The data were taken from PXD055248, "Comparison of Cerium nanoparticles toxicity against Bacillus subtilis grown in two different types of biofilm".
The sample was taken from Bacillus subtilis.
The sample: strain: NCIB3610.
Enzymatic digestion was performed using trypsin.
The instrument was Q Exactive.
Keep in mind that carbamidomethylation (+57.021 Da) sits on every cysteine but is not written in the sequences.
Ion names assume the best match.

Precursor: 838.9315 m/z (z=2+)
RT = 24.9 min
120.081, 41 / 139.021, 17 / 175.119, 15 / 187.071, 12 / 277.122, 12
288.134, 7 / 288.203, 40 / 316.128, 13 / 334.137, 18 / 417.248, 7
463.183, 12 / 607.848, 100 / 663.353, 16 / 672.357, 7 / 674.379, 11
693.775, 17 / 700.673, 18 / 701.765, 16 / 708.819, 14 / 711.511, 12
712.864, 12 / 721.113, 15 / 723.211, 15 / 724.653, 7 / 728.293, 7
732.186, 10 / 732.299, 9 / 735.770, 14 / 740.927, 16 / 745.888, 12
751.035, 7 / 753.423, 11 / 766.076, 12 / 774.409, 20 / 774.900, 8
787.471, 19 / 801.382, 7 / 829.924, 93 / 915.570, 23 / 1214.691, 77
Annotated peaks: {"175.119": "y1", "288.203": "y2", "417.248": "y3", "674.379": "y5", "787.471": "y6", "915.570": "y7", "1214.691": "y10", "607.848": "y10(2+)", "672.357": "y11(2+)", "745.888": "y12(2+)", "774.409": "y13(2+)", "187.071": "b2", "334.137": "b3", "463.183": "b4", "663.353": "y11-18(2+)", "316.128": "b3-18", "829.924": "p-18(2+)", "120.081": "imm F"}
Proposed peptide: EGFEPSDKLKEEIR
ID confidence: 99%
Mods: none
Molecular formula: C73H117N19O26
Theoretical neutral mass: 1675.8417 Da
Matched intensity: 67%
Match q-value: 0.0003
Species: Bacillus subtilis
Order not shown by the fragments: P5-D7, K10-E11